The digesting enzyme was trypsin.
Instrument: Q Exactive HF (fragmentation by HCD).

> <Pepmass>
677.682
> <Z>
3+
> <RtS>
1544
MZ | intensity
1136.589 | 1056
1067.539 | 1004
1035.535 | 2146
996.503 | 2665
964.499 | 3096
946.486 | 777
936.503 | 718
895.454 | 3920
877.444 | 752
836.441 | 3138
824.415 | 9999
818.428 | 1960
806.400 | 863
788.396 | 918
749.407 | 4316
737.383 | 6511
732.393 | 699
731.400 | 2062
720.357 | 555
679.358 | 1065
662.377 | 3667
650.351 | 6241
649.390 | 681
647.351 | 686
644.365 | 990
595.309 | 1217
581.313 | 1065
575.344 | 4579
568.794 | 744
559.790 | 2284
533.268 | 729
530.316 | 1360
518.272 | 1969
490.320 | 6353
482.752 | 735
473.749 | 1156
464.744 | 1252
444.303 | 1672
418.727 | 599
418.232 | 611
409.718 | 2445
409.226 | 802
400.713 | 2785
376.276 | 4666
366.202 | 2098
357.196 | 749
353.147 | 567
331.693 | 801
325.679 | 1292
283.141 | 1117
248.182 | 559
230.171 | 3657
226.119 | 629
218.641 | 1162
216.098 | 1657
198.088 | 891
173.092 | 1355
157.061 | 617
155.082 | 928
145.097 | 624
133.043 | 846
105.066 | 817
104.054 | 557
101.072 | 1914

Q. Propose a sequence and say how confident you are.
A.
1) (tmt)-TLMSSSQATASSC(cam)NK(tmt), 99%

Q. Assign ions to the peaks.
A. [(376.276, "y1"), (490.320, "y2"), (650.351, "y3"), (325.679, "y3²⁺"), (737.383, "y4"), (824.415, "y5"), (895.454, "y6"), (996.503, "y7"), (1067.539, "y8"), (444.303, "b2"), (575.344, "b3"), (662.377, "b4"), (749.407, "b5"), (836.441, "b6"), (964.499, "b7"), (1035.535, "b8"), (1136.589, "b9"), (720.357, "y4-NH3"), (806.400, "y5-H2O"), (877.444, "y6-H2O"), (644.365, "b4-H2O"), (731.400, "b5-H2O"), (818.428, "b6-H2O"), (946.486, "b7-H2O"), (936.503, "a7"), (145.097, "internal AT-CO"), (155.082, "internal AT-H2O"), (173.092, "internal AT"), (198.088, "internal SQ-H2O"), (216.098, "internal SQ"), (101.072, "imm Q"), (104.054, "imm M"), (133.043, "imm C(cam)"), (230.171, "intact tag")]

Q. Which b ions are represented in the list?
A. b2, b3, b4, b5, b6, b7, b8 and b9.

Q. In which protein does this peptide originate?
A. Ecm29 proteasome adaptor and scaffold (Ecpas, A0A8I6A123), residues 671 to 685 (other genes whose proteins hold it: 1).